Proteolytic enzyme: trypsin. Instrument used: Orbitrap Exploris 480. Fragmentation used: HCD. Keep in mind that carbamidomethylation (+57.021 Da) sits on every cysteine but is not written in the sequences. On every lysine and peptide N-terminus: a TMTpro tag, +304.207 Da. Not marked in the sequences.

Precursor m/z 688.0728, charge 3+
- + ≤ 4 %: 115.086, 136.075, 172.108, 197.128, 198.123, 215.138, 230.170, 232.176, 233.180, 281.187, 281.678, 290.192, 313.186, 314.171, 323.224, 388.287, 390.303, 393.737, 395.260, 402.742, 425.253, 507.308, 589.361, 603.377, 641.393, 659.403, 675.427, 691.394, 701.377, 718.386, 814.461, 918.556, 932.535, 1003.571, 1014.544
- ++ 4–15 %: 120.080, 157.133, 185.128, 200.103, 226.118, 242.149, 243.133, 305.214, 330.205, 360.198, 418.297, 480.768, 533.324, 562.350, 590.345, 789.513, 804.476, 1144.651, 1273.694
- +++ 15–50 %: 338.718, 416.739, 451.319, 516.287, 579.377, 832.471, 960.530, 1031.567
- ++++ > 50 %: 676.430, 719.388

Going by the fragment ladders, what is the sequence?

Precursor record: m/z 688.0728 | charge 3+ | neutral mass 2061.197 Da.

y series from the C-terminal end, starting value H2O + H+ (19.018):
y1 451.319: +432.301 = K(+304.21)
y2 579.377: +128.058 = Q
y3 676.430: +97.053 = P
y4 789.513: +113.083 = L/I
y5 918.556: +129.043 = E
Between the last y ion and the whole peptide (MH+): 1143.65 = a gap of unknown composition

Here is the b series, read from the N-terminus and starting from a proton (1.007):
b1 418.297: +417.290 = L/I with the terminal +304.21
b2 533.324: +115.027 = possibly D
b3 590.345: +57.021 = G
b4 719.388: +129.043 = E
b5 832.471: +113.083 = L/I
b6 960.530: +128.059 = Q
b7 1031.567: +71.037 = A
b8 1144.651: +113.084 = L/I
b9 1273.694: +129.043 = E

Combined: L[115.027]GELQALELPQK. These steps give only the mass of each gap. Leu and Ile weigh the same, so both are written L.

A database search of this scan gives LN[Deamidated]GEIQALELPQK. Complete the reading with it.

N[Deamidated] weighs 115.027, for the gap of 115.027.
Calculated mass 2061.197 Da; observed 2061.197 Da.

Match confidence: secure, 99%
Peak assignments: {"451.319": "y1", "579.377": "y2", "290.192": "y2++", "676.430": "y3", "338.718": "y3++", "789.513": "y4", "395.260": "y4++", "918.556": "y5", "418.297": "b1", "533.324": "b2", "590.345": "b3", "719.388": "b4", "832.471": "b5", "960.530": "b6", "1031.567": "b7", "1144.651": "b8", "1273.694": "b9", "281.678": "y2-NH3++", "659.403": "y3-NH3", "330.205": "y3-NH3++", "701.377": "b4-H2O", "814.461": "b5-H2O", "1014.544": "b7-NH3", "390.303": "a1", "562.350": "a3", "691.394": "a4", "804.476": "a5", "932.535": "a6", "1003.571": "a7", "157.133": "int. AL-CO", "172.108": "int. QA-CO", "185.128": "int. AL", "198.123": "int. PQ-CO", "200.103": "int. QA", "215.138": "int. EI-CO", "226.118": "int. PQ", "242.149": "int. IQ", "243.133": "int. EI", "313.186": "int. IQA", "314.171": "int. ALE", "305.214": "whole tag"}